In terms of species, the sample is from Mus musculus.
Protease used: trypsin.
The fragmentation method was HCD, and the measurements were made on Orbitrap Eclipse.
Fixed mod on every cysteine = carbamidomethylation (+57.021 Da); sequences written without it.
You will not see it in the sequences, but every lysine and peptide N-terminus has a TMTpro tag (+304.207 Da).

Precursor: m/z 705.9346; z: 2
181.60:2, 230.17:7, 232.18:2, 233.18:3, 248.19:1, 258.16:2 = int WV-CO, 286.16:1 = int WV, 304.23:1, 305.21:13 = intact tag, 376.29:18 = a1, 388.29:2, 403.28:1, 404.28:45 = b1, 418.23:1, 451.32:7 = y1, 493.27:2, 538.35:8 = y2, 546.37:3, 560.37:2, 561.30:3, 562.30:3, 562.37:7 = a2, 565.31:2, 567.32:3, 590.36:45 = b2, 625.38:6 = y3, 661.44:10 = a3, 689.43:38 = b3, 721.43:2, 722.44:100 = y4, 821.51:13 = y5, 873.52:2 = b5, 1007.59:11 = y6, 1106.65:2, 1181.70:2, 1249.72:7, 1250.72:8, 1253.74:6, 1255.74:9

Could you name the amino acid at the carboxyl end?
Lysine, K.

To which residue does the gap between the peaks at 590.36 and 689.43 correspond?
The peaks are 99.07 apart, matching valine (V) with residue mass 99.07.

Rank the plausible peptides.
VWVPSSK
How sure: 99%